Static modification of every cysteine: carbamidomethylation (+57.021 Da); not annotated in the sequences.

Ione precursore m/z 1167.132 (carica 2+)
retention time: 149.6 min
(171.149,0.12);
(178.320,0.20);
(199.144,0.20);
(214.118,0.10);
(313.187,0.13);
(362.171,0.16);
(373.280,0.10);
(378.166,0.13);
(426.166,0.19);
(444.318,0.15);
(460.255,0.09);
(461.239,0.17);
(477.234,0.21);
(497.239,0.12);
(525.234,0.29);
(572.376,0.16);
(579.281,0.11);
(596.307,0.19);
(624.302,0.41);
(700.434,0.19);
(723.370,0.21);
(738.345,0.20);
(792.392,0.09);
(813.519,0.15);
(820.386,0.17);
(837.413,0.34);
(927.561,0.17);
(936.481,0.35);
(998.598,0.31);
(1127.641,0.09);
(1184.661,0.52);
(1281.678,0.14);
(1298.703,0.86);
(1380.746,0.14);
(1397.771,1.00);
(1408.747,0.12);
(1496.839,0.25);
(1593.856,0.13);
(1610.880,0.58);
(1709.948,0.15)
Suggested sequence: VVYDFVNVVNGEANLQQALIK
How sure: almost certain
Mods: none
Elemental formula: C106H169N27O32
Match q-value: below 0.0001
Observed mass: 2332.249 Da
Stretches of unproven order: Y3-D4, L19-K21
Peak assignments: 171.149: a2; 199.144: b2; 214.118: internal-VN; 313.187: internal-VNV; 362.171: internal-DFV; 373.280: y3; 378.166: internal-VYD; 426.166: internal-YDF; 444.318: y4; 460.255: internal-FVNV; 477.234: b4; 525.234: internal-VYDF; 572.376: y5; 596.307: a5; 624.302: b5; 700.434: y6; 723.370: b6; 813.519: y7; 820.386: b7-NH3; 837.413: b7; 927.561: y8; 936.481: b8; 998.598: y9; 1127.641: y10; 1184.661: y11; 1281.678: y12-NH3; 1298.703: y12; 1380.746: y13-NH3; 1397.771: y13; 1496.839: y14; 1593.856: y15-NH3; 1610.880: y15; 1709.948: y16

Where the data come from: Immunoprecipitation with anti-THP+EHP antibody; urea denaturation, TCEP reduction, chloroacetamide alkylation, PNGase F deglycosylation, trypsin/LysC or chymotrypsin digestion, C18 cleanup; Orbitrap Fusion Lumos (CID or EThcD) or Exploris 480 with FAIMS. Sample conditions: organism: Homo sapiens; method: Orbitrap Fusion Lumos, trypsin digest, EThcD. Protease for the digest: trypsin. Precursors were fragmented using HCD.